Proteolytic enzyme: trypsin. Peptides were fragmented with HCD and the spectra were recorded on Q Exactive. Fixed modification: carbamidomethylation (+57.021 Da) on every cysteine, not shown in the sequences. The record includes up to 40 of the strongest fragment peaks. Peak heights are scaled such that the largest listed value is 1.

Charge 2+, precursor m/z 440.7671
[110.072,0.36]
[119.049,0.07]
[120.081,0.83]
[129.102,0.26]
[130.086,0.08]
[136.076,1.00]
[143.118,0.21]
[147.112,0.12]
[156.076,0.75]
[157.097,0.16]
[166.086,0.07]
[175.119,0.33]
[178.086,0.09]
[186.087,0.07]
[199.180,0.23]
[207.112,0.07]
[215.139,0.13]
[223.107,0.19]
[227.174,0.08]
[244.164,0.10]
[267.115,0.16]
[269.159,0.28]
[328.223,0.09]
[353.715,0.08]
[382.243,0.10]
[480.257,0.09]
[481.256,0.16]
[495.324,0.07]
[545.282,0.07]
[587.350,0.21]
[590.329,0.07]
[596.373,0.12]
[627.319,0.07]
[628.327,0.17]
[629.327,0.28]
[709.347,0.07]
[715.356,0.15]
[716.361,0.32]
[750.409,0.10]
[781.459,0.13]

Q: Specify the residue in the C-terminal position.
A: The residue is histidine (H).

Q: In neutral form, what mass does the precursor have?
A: Take the m/z, subtract 1.00728, multiply what remains by 2, and you get 879.520 Da.

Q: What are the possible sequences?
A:
* VGQTLLLH: firm, 99%

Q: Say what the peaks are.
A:
ion	m/z
imm. H	110.072
a2	129.102
y1	156.076
b2	157.097
y2	269.159
TLL internal	328.223
y6-H2O(2+)	353.715
y3	382.243
y4	495.324
y5	596.373
y7	781.459

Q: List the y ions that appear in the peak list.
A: y1, y2, y3, y4, y5 and y7.

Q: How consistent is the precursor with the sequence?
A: Taking 440.7662 as the calculated m/z, the error equals +2.1 ppm.

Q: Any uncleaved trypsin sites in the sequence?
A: No.

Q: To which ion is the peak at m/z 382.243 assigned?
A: The identity of the m/z 382.243 peak is y3: the last 3 residues (LLH), charge 1+.